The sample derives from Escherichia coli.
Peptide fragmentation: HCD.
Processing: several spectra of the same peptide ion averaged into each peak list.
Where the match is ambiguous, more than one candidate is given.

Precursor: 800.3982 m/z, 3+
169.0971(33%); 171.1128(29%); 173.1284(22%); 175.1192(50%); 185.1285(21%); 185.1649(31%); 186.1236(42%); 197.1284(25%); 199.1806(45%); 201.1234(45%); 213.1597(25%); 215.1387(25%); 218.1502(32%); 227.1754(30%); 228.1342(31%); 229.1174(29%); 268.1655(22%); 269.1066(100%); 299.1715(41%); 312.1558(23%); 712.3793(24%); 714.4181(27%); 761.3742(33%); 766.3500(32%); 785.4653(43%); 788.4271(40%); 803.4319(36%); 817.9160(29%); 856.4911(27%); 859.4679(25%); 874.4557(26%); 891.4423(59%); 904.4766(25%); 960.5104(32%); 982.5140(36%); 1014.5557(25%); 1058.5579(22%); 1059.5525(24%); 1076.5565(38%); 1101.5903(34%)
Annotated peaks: 175.1192 (y1), 186.1236 (y3 2+), 228.1342 (y4-NH3 2+), 312.1558 (b3-H2O), 714.4181 (y6), 856.4911 (y8), 1014.5557 (y10), 1101.5903 (y11)
Interpretation: ESLYLADEVFMSGTAAEITPVR (strong, 90%)
PTMs: none
Formula: C106H167N25O36S
Theoretical neutral mass: 2398.1726 Da
Share of listed intensity explained: 19%
Bonds covered: 6 of 21
Protein: Branched-chain-amino-acid aminotransferase (ilvE, P0AB80)
Position in protein: 245-266
Order not shown by the fragments: E1-M11, G13-T14, E17-T19, P20-V21